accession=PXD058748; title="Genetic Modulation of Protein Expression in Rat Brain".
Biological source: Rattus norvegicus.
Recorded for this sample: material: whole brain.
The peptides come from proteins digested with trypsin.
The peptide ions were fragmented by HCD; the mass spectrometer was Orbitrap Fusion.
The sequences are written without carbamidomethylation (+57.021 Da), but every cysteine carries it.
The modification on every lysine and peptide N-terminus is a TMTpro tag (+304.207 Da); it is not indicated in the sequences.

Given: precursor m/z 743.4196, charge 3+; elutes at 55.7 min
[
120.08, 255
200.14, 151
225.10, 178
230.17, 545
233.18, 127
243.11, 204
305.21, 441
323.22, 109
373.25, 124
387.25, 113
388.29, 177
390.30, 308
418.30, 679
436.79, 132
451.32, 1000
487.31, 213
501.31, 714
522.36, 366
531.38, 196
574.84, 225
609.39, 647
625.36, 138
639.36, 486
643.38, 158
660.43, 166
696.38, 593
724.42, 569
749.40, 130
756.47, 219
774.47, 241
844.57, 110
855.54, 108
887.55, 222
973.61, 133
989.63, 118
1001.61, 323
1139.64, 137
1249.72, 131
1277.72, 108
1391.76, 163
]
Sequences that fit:
- RQALVEFENIDSAK (confidence 99%)
Modifications: only the fixed ones | Molecular formula: C86[13C]14H164N22[15N]4O30 | Precursor mass error: -3.9 ppm | Matched intensity: 62% | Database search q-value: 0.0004 | Order not shown by the fragments: R1-L4
Ions assigned: 120.08 [immonium F]; 305.21 [tag ion]; 387.25 [b(4)++]; 436.79 [b(5)++]; 451.32 [y(1)+]; 501.31 [b(6)++]; 522.36 [y(2)+]; 574.84 [b(7)++]; 609.39 [y(3)+]; 639.36 [b(8)++]; 643.38 [b(3)-NH3+]; 696.38 [b(9)++]; 724.42 [y(4)+]; 756.47 [b(4)-NH3+]; 855.54 [b(5)-NH3+]; 973.61 [a(6)+]; 1001.61 [b(6)+]; 1249.72 [a(8)+]; 1277.72 [b(8)+]; 1391.76 [b(9)+]